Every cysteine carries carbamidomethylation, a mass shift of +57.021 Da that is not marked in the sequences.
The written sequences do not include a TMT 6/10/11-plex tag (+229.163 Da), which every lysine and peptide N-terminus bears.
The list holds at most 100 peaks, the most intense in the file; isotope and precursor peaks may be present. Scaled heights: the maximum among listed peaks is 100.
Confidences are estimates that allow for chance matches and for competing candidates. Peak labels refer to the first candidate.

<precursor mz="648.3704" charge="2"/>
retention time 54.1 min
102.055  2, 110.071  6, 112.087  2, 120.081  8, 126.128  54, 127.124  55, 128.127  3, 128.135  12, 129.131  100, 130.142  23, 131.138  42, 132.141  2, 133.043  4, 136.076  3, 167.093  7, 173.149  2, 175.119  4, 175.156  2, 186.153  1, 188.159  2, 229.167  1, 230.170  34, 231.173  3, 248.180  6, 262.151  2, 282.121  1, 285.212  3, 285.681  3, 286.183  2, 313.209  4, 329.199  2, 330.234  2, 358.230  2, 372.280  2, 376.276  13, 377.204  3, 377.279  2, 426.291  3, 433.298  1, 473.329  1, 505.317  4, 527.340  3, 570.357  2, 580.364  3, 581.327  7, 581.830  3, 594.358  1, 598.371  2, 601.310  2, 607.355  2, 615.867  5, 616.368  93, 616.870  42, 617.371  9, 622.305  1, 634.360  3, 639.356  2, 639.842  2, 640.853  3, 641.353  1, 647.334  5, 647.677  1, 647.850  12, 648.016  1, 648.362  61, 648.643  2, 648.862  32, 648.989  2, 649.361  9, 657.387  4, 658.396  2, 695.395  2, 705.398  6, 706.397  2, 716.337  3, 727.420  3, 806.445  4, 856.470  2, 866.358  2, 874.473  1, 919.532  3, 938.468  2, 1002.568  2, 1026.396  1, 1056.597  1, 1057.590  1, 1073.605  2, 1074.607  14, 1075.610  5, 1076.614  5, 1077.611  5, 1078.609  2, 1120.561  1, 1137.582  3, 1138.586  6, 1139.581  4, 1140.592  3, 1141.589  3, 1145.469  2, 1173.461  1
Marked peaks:
* 376.276 = y1+
* 505.317 = y2+
* 634.360 = y3+
* 705.398 = y4+
* 806.445 = y5+
* 919.532 = y6+
* 377.204 = b1+
* 426.291 = b2-CH4SO+
* 527.340 = b3-CH4SO+
* 598.371 = b4-CH4SO+
* 727.420 = b5-CH4SO+
* 616.368 = prec-CH4SO++
* 639.356 = prec-H2O++
* 102.055 = Imm-E
* 230.170 = whole tag
* 126.128 = reporter
* 127.124 = reporter
* 128.127 = reporter
* 128.135 = reporter
* 129.131 = reporter
* 130.142 = reporter
* 131.138 = reporter
* 132.141 = reporter 13C
* 231.173 = whole tag 13C
* 377.279 = y1+ 13C
* 616.870 = prec-CH4SO++ 13C
* 617.371 = prec-CH4SO++ 13C2
* 706.397 = y4+ 13C
Top hit: M[Oxidation]LTAEEK, 0.90
Mods: oxidation on M1; Elemental formula: C50[13C]8H100N10[15N]2O18S; Calculated mass: 1294.7208 Da; Precursor error: +4.2 ppm; Matched intensity: 63%; Protein: Hemoglobin subunit beta (HBB, P02070); Position in protein: 1-7; Taxon: Bos taurus; Observed mass: 1294.726 Da

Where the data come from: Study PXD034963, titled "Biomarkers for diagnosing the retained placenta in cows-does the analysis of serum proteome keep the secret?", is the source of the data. The sample derives from Bos taurus. Recorded for this sample: material: serum; time: 12-24 h after calving; mixed groups: retained placenta and physiologic puerperium samples plus pooled internal standard. Proteins were proteolysed with trypsin. Tandem mass spectra were obtained on Q Exactive.